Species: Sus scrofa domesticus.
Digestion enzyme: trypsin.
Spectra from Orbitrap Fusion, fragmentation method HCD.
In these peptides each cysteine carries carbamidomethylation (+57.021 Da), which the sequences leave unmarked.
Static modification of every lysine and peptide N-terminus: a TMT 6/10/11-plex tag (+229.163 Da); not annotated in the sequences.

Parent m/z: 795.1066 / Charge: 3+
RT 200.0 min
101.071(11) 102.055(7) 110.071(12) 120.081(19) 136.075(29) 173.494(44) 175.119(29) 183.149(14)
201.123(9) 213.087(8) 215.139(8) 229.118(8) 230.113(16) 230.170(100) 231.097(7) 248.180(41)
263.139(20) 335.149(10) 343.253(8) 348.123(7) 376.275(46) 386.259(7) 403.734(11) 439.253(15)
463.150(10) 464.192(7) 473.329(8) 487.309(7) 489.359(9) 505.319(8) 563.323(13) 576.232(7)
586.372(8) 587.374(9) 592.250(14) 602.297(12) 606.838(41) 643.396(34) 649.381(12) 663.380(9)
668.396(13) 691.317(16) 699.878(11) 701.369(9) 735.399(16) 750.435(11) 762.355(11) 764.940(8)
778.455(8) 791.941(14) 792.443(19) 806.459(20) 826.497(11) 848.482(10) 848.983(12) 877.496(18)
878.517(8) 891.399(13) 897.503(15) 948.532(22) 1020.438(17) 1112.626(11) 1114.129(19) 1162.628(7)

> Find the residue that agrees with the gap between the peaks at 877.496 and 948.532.
The interval measures 71.036 and matches alanine (A), residue mass 71.037.

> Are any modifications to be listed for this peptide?
No, there is none to report.

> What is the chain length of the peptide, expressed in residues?
The peptide is 18 residues long.

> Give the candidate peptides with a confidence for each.
SLGVGYAAVDNPIFYKPN - near certain, 99%

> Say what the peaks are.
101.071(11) [?] 102.055(7) [?] 110.071(12) [?] 120.081(19) [immonium F] 136.075(29) [immonium Y] 173.494(44) [?] 175.119(29) [?] 183.149(14) [?]
201.123(9) [?] 213.087(8) [y2-NH3] 215.139(8) [?] 229.118(8) [?] 230.113(16) [y2] 230.170(100) [whole tag] 231.097(7) [?] 248.180(41) [?]
263.139(20) [?] 335.149(10) [?] 343.253(8) [?] 348.123(7) [?] 376.275(46) [?] 386.259(7) [?] 403.734(11) [?] 439.253(15) [?]
463.150(10) [?] 464.192(7) [?] 473.329(8) [?] 487.309(7) [b3] 489.359(9) [?] 505.319(8) [?] 563.323(13) [?] 576.232(7) [?]
586.372(8) [b4] 587.374(9) [y3] 592.250(14) [?] 602.297(12) [?] 606.838(41) [?] 643.396(34) [b5] 649.381(12) [?] 663.380(9) [?]
668.396(13) [FYK internal] 691.317(16) [?] 699.878(11) [?] 701.369(9) [?] 735.399(16) [?] 750.435(11) [y4] 762.355(11) [?] 764.940(8) [?]
778.455(8) [?] 791.941(14) [?] 792.443(19) [?] 806.459(20) [b6] 826.497(11) [?] 848.482(10) [?] 848.983(12) [?] 877.496(18) [b7]
878.517(8) [?] 891.399(13) [?] 897.503(15) [y5] 948.532(22) [b8] 1020.438(17) [?] 1112.626(11) [?] 1114.129(19) [?] 1162.628(7) [b10]

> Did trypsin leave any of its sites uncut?
No, none.

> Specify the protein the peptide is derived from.
NAD(P) transhydrogenase, mitochondrial (NNT, A0A8D0XT88), residues 1071 to 1088; it is shared, with other genes numbering 2.

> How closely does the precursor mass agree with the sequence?
Calculation gives m/z 795.1069, hence an error of -0.4 ppm.

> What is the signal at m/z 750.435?
The signal at m/z 750.435 corresponds to y4, namely the last 4 residues (YKPN), charge 1+.